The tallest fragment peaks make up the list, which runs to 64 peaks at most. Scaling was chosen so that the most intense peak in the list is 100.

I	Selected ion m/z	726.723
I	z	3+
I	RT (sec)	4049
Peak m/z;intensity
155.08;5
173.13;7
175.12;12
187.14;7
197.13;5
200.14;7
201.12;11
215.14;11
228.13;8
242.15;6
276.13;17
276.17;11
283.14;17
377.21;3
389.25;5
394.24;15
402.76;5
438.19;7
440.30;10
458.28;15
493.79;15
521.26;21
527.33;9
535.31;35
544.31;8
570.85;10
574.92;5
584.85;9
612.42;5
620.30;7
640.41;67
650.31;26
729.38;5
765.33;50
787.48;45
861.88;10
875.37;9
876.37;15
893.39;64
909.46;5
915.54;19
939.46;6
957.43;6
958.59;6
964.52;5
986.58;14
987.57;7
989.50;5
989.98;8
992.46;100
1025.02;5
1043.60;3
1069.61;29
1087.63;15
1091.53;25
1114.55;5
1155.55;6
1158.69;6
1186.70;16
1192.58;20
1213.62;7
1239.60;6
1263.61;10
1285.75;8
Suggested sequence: RAVISLFQATVVQDEGSTTR, probability 0.99
Modified residues: none
Molecular formula: C93H156N28O32
Calculated monoisotopic mass: 2177.1440 Da
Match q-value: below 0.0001
Neutral mass: 2177.147 Da
Order not fixed by the main ion series: R1-I4, G16-S17
Fragment matches: 173.13 (IS-28 internal), 175.12 (y1), 200.14 (VQ-28 internal), 201.12 (IS internal), 228.13 (VQ internal), 276.13 (FQ internal), 276.17 (y2), 377.21 (y3), 394.24 (b7^2+), 438.19 (y8-18^2+), 440.30 (b4), 458.28 (b8^2+), 493.79 (b9^2+), 521.26 (y5), 527.33 (b5), 535.31 (b10-18^2+), 544.31 (b10^2+), 584.85 (b11-18^2+), 612.42 (a6), 640.41 (b6), 650.31 (y6), 765.33 (y7), 787.48 (b7), 875.37 (y8-18), 876.37 (y8-17), 893.39 (y8), 915.54 (b8), 986.58 (b9), 992.46 (y9), 1069.61 (b10-18), 1087.63 (b10), 1091.53 (y10), 1158.69 (a11), 1186.70 (b11), 1192.58 (y11), 1263.61 (y12), 1285.75 (b12)

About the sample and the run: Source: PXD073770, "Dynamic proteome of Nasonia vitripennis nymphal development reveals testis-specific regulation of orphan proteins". Species sampled: Nasonia vitripennis. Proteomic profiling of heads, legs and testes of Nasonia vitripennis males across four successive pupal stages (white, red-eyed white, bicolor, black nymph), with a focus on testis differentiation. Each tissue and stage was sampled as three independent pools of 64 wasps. The peptides come from proteins digested with trypsin. Analysis was carried out on Q Exactive HF.